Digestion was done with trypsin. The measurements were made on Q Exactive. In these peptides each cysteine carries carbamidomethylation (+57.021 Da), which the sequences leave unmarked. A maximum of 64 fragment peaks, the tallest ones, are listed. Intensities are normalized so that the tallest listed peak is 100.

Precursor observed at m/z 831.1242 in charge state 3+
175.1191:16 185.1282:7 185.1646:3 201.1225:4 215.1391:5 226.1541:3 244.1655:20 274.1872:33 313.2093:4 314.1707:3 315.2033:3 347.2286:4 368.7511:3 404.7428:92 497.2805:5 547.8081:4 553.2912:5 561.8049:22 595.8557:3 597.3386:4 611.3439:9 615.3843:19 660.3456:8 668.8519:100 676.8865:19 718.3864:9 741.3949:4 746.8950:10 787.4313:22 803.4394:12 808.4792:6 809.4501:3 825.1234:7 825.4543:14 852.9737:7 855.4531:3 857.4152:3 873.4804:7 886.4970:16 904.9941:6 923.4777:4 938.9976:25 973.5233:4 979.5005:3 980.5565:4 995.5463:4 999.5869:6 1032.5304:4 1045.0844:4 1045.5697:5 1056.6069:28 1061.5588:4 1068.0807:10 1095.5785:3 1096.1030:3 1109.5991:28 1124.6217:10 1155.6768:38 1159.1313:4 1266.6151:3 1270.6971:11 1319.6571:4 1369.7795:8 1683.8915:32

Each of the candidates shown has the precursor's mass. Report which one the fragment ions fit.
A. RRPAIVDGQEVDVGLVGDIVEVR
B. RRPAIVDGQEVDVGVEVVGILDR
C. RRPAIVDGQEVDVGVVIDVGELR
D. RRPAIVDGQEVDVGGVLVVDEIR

(A)
The counts of b and y ions that match are 28 for A, 19 for B, 18 for C and 19 for D.

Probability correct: 99%
Interpreted peaks: 175.1191 -> y1 | 185.1282 -> internal AI | 274.1872 -> y2 | 313.2093 -> b2 | 314.1707 -> internal VDV | 347.2286 -> b6++ | 404.7428 -> b7++ | 497.2805 -> b9++ | 553.2912 -> b10-NH3++ | 561.8049 -> b10++ | 611.3439 -> b11++ | 615.3843 -> y5 | 660.3456 -> b12-NH3++ | 668.8519 -> b12++ | 718.3864 -> b13++ | 741.3949 -> y14-NH3++ | 746.8950 -> b14++ | 787.4313 -> y7 | 803.4394 -> b15++ | 808.4792 -> b7 | 825.1234 -> prec-H2O+++ | 825.4543 -> prec-NH3+++ | 852.9737 -> b16++ | 886.4970 -> y8 | 938.9976 -> b18++ | 995.5463 -> b19++ | 999.5869 -> y9 | 1045.0844 -> b20++ | 1056.6069 -> y10 | 1109.5991 -> b21++ | 1155.6768 -> y11 | 1159.1313 -> b22++ | 1270.6971 -> y12 | 1369.7795 -> y13 | 1683.8915 -> y16